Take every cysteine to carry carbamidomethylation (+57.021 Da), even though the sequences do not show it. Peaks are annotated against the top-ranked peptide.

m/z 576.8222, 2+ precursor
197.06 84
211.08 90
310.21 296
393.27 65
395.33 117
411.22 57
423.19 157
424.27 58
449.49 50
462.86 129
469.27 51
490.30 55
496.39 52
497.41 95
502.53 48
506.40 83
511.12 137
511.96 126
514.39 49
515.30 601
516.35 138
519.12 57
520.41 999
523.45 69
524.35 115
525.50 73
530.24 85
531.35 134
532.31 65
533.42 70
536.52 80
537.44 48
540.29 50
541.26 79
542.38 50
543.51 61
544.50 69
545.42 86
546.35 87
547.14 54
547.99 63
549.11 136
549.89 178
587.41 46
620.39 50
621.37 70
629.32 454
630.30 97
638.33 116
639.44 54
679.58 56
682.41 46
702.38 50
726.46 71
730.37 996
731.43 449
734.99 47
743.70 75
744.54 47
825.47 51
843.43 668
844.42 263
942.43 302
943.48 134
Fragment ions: 520.41 [y9^2+]; 730.37 [y6]; 843.43 [y7]; 515.30 [y4]; 629.32 [y5]; 731.43 [y6 isotope]; 942.43 [y8]; 310.21 [b3]; 844.42 [y7 isotope]; 423.19 [b4]; 516.35 [y4 isotope]; 943.48 [y8 isotope]; 462.86 [y8-18^2+]; 395.33 [a4]; 638.33 [b6]; 524.35 [b5]; 630.30 [y5 isotope]; 211.08 [b2]; 506.40 [b5-18]; 621.37 [b6-17]; 424.27 [b4 isotope]; 639.44 [b6 isotope]; 496.39 [a5]; 825.47 [y7-18]; 620.39 [b6-18]
Sequence: LPVLTNPQS[+27.9949]R - fairly high, 85%
Formula: C50H85N15O16; Precursor mass error: -0.0 ppm; Matched intensity: 70%; Backbone bonds with an ion: 6 of 9; Species: Trypanosoma cruzi; Precursor neutral mass: 1151.630 Da

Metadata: Sample from Trypanosoma cruzi Dm28c. Sample details: strain: Dm28c; treatment: pull-down bait TcSub2. The peptides come from proteins digested with trypsin. Which instrument? LTQ Orbitrap XL ETD. Fragments were measured at unit resolution, so match them within 0.5 m/z.